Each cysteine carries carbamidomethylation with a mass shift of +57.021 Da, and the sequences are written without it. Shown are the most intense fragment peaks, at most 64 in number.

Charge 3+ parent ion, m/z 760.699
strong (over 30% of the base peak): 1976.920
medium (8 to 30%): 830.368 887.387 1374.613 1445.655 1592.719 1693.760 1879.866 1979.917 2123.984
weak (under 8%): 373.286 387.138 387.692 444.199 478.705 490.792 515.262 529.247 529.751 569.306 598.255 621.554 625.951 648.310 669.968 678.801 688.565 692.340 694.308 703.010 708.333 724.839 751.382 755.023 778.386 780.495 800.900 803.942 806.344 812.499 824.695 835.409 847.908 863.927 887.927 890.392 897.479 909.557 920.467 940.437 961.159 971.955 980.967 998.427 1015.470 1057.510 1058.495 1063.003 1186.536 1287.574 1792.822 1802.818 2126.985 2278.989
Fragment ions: 830.368 [y6] | 887.387 [y7] | 444.199 [y7 2+] | 529.247 [y9 2+] | 1186.536 [y10] | 1287.574 [y11] | 1374.613 [y12] | 1445.655 [y13] | 1592.719 [y14] | 1693.760 [y15] | 1792.822 [y16] | 1879.866 [y17] | 940.437 [y17 2+] | 1976.920 [y18] | 2123.984 [y19] | 678.801 [y12-H2O 2+] | 569.306 [b6-H2O] | 755.023 [precursor-NH3 3+] | 529.751 [y9 2+ isotope]
Best hit: GVFPSVTFASTEGLGPHNFCR
Probability correct: 0.99
Molecular formula: C102H150N28O30S
Calculated mass: 2279.0793 Da
Matched intensity: 68%
Bonds covered: 13 of 20
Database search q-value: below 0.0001
Precursor neutral mass: 2279.075 Da

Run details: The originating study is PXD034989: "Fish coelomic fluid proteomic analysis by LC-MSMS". For digestion, trypsin was used. Mass spectrometer used: timsTOF Pro.